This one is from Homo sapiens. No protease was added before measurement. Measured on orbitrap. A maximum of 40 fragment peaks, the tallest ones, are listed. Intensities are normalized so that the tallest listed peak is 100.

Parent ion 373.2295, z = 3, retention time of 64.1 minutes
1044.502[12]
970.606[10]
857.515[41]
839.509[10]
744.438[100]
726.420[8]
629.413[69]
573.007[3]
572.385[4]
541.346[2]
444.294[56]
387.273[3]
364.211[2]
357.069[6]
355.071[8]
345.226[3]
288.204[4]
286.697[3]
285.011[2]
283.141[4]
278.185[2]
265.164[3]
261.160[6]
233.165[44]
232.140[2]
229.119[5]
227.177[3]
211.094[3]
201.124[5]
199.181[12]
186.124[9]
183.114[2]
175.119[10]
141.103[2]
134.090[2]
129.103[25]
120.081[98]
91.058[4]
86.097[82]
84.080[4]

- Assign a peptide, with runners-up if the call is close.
  FIIDGKGVLR
Match confidence: confident, 99%

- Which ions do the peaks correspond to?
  [(84.080, "imm. K-NH3"), (86.097, "imm. L/I"), (120.081, "imm. F"), (175.119, "y1"), (186.124, "internal GK"), (199.181, "internal II-CO"), (201.124, "internal ID-CO"), (227.177, "internal II"), (229.119, "internal ID"), (233.165, "a2"), (261.160, "b2"), (278.185, "y5-NH3(2+)"), (286.697, "y5(2+)"), (288.204, "y2"), (364.211, "y7-NH3(2+)"), (387.273, "y3"), (444.294, "y4"), (572.385, "y5"), (629.413, "y6"), (726.420, "y7-H2O"), (744.438, "y7"), (839.509, "y8-H2O"), (857.515, "y8"), (970.606, "y9")]

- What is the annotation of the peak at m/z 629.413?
  The peak at m/z 629.413 comes from y6, that is, the last 6 residues (GKGVLR), charge 1+.